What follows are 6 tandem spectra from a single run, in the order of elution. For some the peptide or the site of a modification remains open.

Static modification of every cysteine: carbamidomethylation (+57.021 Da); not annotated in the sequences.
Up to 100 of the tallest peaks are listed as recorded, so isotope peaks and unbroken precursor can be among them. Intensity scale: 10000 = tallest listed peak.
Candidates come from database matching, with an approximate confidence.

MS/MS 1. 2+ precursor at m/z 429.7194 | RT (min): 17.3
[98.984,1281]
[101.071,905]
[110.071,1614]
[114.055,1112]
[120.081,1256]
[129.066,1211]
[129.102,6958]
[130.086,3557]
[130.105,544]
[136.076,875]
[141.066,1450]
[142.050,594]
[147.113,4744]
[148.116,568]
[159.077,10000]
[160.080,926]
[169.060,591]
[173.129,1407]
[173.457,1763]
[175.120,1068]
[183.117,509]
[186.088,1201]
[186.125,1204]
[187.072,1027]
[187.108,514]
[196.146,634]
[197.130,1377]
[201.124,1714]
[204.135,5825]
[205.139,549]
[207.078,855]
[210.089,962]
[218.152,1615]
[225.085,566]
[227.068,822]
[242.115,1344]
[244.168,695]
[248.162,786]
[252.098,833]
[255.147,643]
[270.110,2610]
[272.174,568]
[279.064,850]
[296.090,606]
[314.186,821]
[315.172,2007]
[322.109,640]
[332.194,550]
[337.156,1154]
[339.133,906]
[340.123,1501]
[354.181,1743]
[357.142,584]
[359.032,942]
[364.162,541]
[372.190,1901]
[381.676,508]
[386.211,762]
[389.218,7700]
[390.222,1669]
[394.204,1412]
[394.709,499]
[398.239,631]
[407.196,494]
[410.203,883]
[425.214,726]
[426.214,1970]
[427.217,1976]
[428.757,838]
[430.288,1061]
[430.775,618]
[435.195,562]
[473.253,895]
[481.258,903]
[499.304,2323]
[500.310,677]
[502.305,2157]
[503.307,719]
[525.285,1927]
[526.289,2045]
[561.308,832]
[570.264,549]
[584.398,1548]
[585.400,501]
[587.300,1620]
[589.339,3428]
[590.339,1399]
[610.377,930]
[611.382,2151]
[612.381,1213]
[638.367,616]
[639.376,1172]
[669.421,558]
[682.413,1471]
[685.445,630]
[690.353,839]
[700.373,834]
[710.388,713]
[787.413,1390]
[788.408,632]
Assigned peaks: y_1 +K at 147.113 | y_2 +G at 204.135 | y_3 +Q at 332.194 | y_4 +G at 389.218 | y_5 +I at 502.305 | y_6 +S at 589.339 | b_1 +[Delta:H(2)C(2)]-D at 142.050 | b_2 +Q at 270.110 | b_3 +S at 357.142 | y_1-H2O at 129.102 | y_1-NH3 at 130.086 | y_2-H2O at 186.125 | y_2-NH3 at 187.108 | y_3-H2O at 314.186 | y_3-NH3 at 315.172 | y_4-NH3 at 372.190 | y_7-NH3 at 700.373 | b_2-H2O at 252.098 | b_3-H2O at 339.133 | a_1 at 114.055 | a_2 at 242.115 | Q immonium at 101.071 | y_1-H2O iso1 at 130.105 | y_1 iso1 at 148.116 | y_2 iso1 at 205.139 | y_4 iso1 at 390.222 | y_5 iso1 at 503.307 | y_6 iso1 at 590.339
Likeliest peptide: [Delta:H(2)C(2)]-DQSIGQGK (fairly confident)
Explained intensity: 40%
From protein: Protein RecA (recA, Q8RFY0)

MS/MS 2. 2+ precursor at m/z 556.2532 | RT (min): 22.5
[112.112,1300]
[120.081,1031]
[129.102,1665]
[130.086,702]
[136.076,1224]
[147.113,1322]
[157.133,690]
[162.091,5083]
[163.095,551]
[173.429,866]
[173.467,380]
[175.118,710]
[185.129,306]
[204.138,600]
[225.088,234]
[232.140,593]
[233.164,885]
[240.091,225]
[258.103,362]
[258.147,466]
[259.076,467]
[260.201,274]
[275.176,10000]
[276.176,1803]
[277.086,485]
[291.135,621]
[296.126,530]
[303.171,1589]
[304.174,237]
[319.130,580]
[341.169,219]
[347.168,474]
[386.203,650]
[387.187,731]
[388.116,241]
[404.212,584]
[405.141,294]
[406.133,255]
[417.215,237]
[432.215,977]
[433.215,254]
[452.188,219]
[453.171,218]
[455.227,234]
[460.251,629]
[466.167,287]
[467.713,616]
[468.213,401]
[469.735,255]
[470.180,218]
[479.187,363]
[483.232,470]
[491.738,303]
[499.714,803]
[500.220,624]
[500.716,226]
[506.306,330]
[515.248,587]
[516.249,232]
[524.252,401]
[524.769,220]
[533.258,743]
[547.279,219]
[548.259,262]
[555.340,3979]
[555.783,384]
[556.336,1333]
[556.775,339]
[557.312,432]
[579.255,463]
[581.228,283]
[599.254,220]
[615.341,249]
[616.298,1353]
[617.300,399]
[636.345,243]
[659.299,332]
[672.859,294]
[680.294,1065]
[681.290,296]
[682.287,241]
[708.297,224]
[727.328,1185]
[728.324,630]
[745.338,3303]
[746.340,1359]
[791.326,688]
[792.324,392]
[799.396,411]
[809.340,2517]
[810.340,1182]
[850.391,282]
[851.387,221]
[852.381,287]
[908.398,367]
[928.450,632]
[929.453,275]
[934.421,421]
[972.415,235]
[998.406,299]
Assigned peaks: y_1 +K at 147.113 | y_3 +QE at 404.212 | y_4 +E at 533.258 | y_5 +M[Oxidation] at 680.294 | y_6 +E at 809.340 | y_7 +Y at 972.415 | b_2 +[Delta:H(2)C(2)]-LY at 303.171 | b_3 +E at 432.215 | b_4 +M[Oxidation] at 579.255 | b_5 +E at 708.297 | y_1-H2O at 129.102 | y_1-NH3 at 130.086 | y_2-H2O at 258.147 | y_3-H2O at 386.203 | y_3-NH3 at 387.187 | y_4-H2O at 515.248 | y_5-CH4SO at 616.298 | y_6-CH4SO at 745.338 | y_6-H2O at 791.326 | y_7-CH4SO at 908.398 | a_1 at 112.112 | a_2 at 275.176 | precursor-CH4SO++ at 524.252 | Y immonium at 136.076 | b_2 iso1 at 304.174 | b_3 iso1 at 433.215 | y_4-H2O iso1 at 516.249 | y_5-CH4SO iso1 at 617.300 | y_6-CH4SO iso1 at 746.340 | y_6-H2O iso1 at 792.324 | y_6 iso1 at 810.340
Likeliest peptide: [Delta:H(2)C(2)]-LYEM[Oxidation]EQEK (fairly confident)
Explained intensity: 49%
From protein: Peptide chain release factor 1 (prfA, Q8R5W0)

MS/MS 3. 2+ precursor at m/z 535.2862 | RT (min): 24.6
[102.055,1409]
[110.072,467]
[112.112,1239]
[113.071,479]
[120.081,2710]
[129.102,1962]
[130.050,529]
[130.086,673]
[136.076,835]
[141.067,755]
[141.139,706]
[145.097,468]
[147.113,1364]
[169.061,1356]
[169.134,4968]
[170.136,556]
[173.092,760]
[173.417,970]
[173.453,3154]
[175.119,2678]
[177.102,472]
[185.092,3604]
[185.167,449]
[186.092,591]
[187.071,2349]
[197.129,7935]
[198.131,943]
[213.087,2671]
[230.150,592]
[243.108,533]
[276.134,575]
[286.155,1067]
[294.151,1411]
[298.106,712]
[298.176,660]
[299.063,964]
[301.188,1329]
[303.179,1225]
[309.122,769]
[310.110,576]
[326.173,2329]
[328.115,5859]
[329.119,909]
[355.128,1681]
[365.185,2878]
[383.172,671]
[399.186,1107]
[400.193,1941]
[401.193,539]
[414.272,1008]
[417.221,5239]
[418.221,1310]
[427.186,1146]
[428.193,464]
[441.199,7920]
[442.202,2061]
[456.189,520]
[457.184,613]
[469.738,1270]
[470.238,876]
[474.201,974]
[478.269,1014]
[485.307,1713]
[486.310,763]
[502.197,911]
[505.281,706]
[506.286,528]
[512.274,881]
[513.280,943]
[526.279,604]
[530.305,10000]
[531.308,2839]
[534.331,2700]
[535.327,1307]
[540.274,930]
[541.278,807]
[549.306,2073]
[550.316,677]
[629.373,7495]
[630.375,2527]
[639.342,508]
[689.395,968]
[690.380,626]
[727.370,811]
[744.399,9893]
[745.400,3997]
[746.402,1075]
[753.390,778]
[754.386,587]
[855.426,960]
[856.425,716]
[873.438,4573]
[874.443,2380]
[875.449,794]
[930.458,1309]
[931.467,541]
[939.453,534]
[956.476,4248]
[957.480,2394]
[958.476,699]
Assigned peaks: y_1 +R at 175.119 | y_2 +Q at 303.179 | y_3 +N at 417.221 | y_4 +I at 530.305 | y_5 +V at 629.373 | y_6 +D at 744.399 | y_7 +E at 873.438 | y_8 +G at 930.458 | b_2 +[Delta:H(2)C(2)]-LG at 197.129 | b_3 +E at 326.173 | b_4 +D at 441.199 | b_5 +V at 540.274 | y_2-NH3 at 286.155 | y_3-NH3 at 400.193 | y_4-NH3 at 513.280 | y_6-NH3 at 727.370 | y_7-H2O at 855.426 | a_1 at 112.112 | a_2 at 169.134 | a_3 at 298.176 | a_5 at 512.274 | precursor-H2O++ at 526.279 | GE-H2O internal at 169.061 | GE internal at 187.071 | NQ internal at 243.108 | E immonium at 102.055 | a_2 iso1 at 170.136 | b_2 iso1 at 198.131 | y_3-NH3 iso1 at 401.193 | y_3 iso1 at 418.221 | b_4 iso1 at 442.202 | y_4 iso1 at 531.308 | y_5 iso1 at 630.375 | y_6 iso1 at 745.400 | y_6 iso2 at 746.402 | y_7-H2O iso1 at 856.425 | y_7 iso1 at 874.443 | y_7 iso2 at 875.449 | y_8 iso1 at 931.467
Likeliest peptide: [Delta:H(2)C(2)]-LGEDVINQR (leaning)

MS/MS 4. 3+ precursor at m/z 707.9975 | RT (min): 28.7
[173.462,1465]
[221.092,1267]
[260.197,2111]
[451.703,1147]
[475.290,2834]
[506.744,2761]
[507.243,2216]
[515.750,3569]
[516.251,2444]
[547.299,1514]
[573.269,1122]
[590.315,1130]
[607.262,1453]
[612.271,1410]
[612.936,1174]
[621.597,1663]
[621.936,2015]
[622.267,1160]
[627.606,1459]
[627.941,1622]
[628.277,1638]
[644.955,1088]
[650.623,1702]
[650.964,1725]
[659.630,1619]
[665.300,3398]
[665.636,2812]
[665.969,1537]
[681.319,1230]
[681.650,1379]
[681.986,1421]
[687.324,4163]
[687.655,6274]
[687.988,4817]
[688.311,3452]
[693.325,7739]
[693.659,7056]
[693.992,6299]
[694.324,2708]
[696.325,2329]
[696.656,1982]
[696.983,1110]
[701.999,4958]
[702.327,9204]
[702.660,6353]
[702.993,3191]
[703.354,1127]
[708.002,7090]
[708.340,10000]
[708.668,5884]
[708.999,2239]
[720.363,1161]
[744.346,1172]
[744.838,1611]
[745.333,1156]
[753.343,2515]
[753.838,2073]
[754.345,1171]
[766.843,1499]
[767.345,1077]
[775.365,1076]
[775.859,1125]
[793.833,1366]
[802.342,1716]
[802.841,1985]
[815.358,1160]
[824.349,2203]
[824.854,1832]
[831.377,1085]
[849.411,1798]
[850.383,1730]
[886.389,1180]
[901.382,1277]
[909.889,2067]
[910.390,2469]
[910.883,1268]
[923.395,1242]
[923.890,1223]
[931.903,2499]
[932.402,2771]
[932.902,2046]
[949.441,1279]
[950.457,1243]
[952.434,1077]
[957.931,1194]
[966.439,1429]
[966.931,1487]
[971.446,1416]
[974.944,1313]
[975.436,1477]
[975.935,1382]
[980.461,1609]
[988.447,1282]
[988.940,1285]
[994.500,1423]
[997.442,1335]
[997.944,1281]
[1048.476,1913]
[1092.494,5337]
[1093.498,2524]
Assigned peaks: nothing assigned
Likeliest peptide: no reliable match

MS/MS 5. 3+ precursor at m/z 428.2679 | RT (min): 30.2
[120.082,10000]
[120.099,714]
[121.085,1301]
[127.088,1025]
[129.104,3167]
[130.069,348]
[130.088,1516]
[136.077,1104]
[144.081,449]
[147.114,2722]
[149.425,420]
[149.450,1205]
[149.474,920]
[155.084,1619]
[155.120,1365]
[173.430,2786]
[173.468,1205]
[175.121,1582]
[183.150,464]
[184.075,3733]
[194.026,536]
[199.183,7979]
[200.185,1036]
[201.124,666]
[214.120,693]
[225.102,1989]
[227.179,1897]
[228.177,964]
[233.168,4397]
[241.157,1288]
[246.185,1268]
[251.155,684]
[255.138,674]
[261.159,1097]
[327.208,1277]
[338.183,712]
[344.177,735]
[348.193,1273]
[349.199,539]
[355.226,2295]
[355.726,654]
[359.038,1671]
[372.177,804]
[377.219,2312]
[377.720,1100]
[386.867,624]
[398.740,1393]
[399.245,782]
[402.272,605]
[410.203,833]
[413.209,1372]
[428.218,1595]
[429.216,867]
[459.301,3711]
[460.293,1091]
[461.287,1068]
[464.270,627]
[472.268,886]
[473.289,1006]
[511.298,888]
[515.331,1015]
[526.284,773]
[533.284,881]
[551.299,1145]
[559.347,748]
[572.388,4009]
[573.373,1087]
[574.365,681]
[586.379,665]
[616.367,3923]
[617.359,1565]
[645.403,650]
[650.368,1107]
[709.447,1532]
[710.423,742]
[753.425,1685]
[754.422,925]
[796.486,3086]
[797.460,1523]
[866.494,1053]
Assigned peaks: y_1 +K at 147.114 | y_2 +V at 246.185 | y_3 +K[Formyl] at 402.272 | y_4 +G at 459.301 | y_5 +L at 572.388 | y_6 +H at 709.447 | y_6++ at 355.226 | y_7 +S at 796.486 | y_7++ at 398.740 | y_8++ +F at 472.268 | b_2 +LI at 227.179 | b_5 +LFS at 574.365 | y_1-H2O at 129.104 | y_1-NH3 at 130.088 | a_2 at 199.183 | LGK[Formyl] internal at 327.208 | HLGK[Formyl] internal at 464.270 | F immonium at 120.082 | F immonium iso1 at 121.085 | a_2 iso1 at 200.185 | y_6++ iso1 at 355.726 | y_7++ iso1 at 399.245
Likeliest peptide: LILFSHLGK[Formyl]VK (fairly confident)
Explained intensity: 43%
From protein: Phosphoglycerate kinase (pgk, Q8RFN7)

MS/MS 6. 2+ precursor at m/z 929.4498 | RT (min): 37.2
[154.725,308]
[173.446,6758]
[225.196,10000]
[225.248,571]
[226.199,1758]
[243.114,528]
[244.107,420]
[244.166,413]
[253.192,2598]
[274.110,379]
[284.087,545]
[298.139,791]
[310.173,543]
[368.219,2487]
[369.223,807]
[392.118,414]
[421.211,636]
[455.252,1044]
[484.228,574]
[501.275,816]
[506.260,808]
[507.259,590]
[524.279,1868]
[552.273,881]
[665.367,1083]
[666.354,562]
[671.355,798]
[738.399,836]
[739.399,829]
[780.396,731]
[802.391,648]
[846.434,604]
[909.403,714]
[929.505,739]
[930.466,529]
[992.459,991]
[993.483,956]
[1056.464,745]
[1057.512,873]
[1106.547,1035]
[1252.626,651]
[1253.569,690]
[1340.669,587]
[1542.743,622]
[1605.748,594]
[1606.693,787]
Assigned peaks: y_2 +YK at 310.173 | y_4 +NQ at 552.273 | y_5 +L at 665.367 | y_6 +D at 780.396 | y_8 +M[Oxidation]E at 1056.464 | b_2 +[Delta:H(2)C(2)]-LI at 253.192 | b_3 +D at 368.219 | b_4 +S at 455.252 | y_3-NH3 at 421.211 | y_10-CH4SO at 1252.626 | b_5-H2O at 524.279 | b_6-H2O at 671.355 | a_2 at 225.196 | a_2 iso1 at 226.199 | b_3 iso1 at 369.223
Likeliest peptide: [Delta:H(2)C(2)]-LIDSSFIM[Oxidation]EDLNQYK (fairly confident)
Explained intensity: 50%
From protein: FAD dependent oxidoreductase (fixC, D5REM2)

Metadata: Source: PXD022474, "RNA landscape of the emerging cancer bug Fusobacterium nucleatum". Organism(s): Fusobacterium nucleatum subsp. nucleatum ATCC 23726. The study maps the RNA landscape of Fusobacterium nucleatum and tests the regulatory sRNA FoxI by proteomics. Total protein or outer membrane fractions were analysed from bacteria carrying an empty vector, a FoxI overexpression plasmid, or a plasmid expressing the mutant FoxI-3C, with a gel region of interest analysed. Sample conditions: strain: ATCC 23726. The peptides result from digestion with trypsin. Acquisition: HCD on Orbitrap Fusion.